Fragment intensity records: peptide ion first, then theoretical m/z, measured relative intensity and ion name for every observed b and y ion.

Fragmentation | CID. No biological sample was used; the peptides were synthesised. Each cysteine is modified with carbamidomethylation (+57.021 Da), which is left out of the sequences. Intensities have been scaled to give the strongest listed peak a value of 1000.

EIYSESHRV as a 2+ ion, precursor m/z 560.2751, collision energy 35
	243.134 | 110 [b2]
	274.187 | 120 [y2]
	357.680 | 100 [y6++]
	406.197 | 30 [b3]
	411.246 | 160 [y3]
	439.212 | 1000 [y7++]
	493.229 | 370 [b4]
	495.754 | 120 [y8++]
	498.278 | 430 [y4]
	501.736 | 670 [b8++]
	622.272 | 20 [b5]
	627.321 | 210 [y5]
	709.304 | 10 [b6]
	714.353 | 480 [y6]
	846.363 | 40 [b7]
	877.416 | 490 [y7]

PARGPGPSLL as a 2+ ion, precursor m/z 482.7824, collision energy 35
	169.097 | 25 [b2]
	245.186 | 76 [y2]
	268.651 | 25 [b6++]
	317.177 | 51 [b7++]
	325.198 | 89 [b3]
	332.218 | 13 [y3]
	360.693 | 342 [b8++]
	382.220 | 63 [b4]
	417.235 | 1000 [b9++]
	429.271 | 63 [y4]
	536.294 | 114 [b6]
	583.345 | 38 [y6]
	633.347 | 13 [b7]
	640.366 | 63 [y7]
	720.379 | 152 [b8]
	796.468 | 101 [y8]
	833.463 | 101 [b9]
	867.505 | 51 [y9]

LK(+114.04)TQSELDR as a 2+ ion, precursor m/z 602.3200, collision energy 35
	175.119 | 20 [y1]
	290.146 | 40 [y2]
	356.229 | 230 [b2]
	374.185 | 10 [y6++]
	403.230 | 80 [y3]
	457.277 | 90 [b3]
	515.264 | 10 [b8++]
	532.273 | 80 [y4]
	545.778 | 380 [y8++]
	585.336 | 80 [b4]
	619.305 | 160 [y5]
	672.367 | 20 [b5]
	747.363 | 170 [y6]
	801.410 | 40 [b6]
	848.411 | 1000 [y7]
	914.494 | 30 [b7]
	1029.521 | 50 [b8]